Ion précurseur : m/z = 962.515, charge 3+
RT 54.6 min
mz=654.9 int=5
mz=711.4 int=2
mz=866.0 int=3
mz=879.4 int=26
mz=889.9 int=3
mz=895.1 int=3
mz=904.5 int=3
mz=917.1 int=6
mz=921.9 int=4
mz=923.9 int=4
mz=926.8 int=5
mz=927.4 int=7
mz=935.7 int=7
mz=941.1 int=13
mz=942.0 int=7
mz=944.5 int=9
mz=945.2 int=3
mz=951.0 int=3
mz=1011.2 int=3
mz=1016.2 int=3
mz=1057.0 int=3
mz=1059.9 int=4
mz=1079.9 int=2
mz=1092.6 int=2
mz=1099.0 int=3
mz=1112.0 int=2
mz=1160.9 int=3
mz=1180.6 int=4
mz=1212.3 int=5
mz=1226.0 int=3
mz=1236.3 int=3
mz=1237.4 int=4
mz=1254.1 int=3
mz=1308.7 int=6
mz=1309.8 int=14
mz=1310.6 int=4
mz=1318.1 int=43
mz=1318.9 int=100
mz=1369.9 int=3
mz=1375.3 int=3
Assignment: HLPDNEC[Carbamidomethyl]IEKVEIAGPGFINVHLRK
Estimated confidence: 90%
Calculated mass: 2884.5018 Da
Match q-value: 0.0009
Organism: Homo sapiens
Order taken from the database: H1-L2, P3-D4, N5-E12, A14-G15, P16-F18, I19-K25
Matched peaks: y23^2 (1318.1); y7 (879.4); y12 (1308.7); y21^2 (1212.3); y12^2 (654.9); y10 (1180.6); y13^2 (711.4)

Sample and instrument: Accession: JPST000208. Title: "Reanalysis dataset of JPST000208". The sample comes from Homo sapiens. Digestion enzyme: trypsin. Acquired on LTQ Orbitrap Velos. Fragment masses are of low resolution, good to about 0.5 m/z.